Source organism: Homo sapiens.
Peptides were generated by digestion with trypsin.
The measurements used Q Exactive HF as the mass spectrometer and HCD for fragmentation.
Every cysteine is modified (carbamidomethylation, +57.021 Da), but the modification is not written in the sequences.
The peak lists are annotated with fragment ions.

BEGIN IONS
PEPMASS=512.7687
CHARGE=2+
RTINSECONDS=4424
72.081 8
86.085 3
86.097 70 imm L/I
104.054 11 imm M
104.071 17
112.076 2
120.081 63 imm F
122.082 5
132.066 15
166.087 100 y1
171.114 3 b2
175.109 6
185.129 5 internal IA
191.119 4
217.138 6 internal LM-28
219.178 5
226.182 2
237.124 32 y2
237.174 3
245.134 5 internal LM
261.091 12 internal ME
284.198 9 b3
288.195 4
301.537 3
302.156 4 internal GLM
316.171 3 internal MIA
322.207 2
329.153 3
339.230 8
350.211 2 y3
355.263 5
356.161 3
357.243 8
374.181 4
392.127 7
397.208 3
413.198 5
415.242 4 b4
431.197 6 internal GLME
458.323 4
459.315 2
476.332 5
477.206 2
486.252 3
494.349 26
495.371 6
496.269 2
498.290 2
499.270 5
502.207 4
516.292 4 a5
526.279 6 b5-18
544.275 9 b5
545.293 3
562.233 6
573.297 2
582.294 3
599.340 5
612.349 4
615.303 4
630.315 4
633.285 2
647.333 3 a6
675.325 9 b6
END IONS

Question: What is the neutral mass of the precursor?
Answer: It comes to 1023.523 Da, via (m/z − 1.00728) × 2.

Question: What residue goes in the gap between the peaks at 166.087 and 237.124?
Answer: The interval measures 71.037 and matches alanine (A), residue mass 71.037.

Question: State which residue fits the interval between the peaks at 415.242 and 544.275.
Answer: Subtraction gives 129.033, which matches the residue mass of glutamate (E) (129.043).

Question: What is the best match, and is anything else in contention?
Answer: LGLMEMIAF
ID confidence: firm, 99%
Alternatives: n/a